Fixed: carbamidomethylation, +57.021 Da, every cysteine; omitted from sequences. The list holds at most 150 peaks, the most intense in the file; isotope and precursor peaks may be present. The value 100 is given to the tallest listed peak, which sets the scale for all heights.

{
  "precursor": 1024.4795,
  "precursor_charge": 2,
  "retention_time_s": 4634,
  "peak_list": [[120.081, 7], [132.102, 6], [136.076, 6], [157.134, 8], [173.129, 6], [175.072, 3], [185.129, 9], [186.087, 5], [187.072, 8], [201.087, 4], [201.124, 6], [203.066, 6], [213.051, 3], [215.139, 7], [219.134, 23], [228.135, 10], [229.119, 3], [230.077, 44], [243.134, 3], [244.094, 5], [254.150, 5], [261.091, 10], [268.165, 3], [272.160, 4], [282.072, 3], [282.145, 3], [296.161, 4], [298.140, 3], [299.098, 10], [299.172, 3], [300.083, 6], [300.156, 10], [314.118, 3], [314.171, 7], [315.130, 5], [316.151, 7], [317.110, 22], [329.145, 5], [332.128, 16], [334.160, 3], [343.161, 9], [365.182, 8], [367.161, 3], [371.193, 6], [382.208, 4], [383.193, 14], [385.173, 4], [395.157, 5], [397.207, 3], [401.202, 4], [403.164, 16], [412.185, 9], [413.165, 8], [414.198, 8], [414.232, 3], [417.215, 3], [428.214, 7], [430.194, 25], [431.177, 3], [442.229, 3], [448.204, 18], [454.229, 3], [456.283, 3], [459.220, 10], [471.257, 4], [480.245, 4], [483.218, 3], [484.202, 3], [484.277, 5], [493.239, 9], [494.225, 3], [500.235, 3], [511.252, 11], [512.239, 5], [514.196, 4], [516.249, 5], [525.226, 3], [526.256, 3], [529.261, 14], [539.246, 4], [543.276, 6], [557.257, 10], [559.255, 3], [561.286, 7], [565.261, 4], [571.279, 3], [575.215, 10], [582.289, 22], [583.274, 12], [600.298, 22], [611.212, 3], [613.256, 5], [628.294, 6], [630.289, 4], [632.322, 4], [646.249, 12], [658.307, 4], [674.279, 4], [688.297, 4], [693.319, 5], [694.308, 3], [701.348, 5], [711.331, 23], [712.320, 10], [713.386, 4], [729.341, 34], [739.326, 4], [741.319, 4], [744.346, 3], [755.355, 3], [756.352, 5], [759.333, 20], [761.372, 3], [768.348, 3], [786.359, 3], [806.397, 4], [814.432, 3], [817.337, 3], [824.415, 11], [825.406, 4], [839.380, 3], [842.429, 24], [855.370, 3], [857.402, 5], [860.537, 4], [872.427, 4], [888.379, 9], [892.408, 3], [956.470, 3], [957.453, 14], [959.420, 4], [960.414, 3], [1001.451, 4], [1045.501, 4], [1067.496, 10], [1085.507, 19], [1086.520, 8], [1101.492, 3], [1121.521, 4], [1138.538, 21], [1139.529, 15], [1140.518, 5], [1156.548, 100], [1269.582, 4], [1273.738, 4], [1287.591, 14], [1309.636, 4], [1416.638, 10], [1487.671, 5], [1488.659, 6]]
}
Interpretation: EGLTQAEIDQAMEAINDSI [0.99]
PTMs: none
Chemical formula: C84H138N22O35S
Cleavages seen: 17 of 18
Neutral mass: 2046.944 Da
Residues whose order the peaks leave open: E1-G2
Interpreted peaks:
132.102 y1
157.134 int AI-28
175.072 int DS-28
185.129 int AI
187.072 b2
201.087 int AE
201.124 y2-18
203.066 int DS
215.139 int LT
219.134 y2
228.135 int IN
229.119 int ID
230.077 int ND
243.134 int EI
244.094 int DQ
261.091 int ME
272.160 a3
282.145 b3-18
296.161 int AEI-18
299.098 int NDS-18
299.172 int AIN
300.156 b3
314.118 int AME-18
314.171 int AEI
315.130 int DQA
316.151 y3-18
317.110 int NDS
329.145 int QAE
332.128 int AME
334.160 y3
343.161 int IND
383.193 b4-18
401.202 b4
403.164 int AMEA
414.198 int AIND
414.232 int LTQA
428.214 int IDQA
430.194 y4-18
431.177 y4-17
442.229 int QAEI
448.204 y4
511.252 b5-18
512.239 b5-17
529.261 b5
543.276 y5-18
561.286 y5
582.289 b6-18
583.274 b6-17
600.298 b6
632.322 y6
701.348 a7
711.331 b7-18
712.320 b7-17
729.341 b7
744.346 y7-17
761.372 y7
814.432 a8
824.415 b8-18
825.406 b8-17
842.429 b8
892.408 y8
957.453 b9
1067.496 b10-18
1085.507 b10
1138.538 b11-18
1156.548 b11
1269.582 b12-18
1287.591 b12
1416.638 b13
1487.671 b14

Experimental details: Cleavage enzyme: trypsin. Measurements were performed with Orbitrap Exploris 480 as the instrument.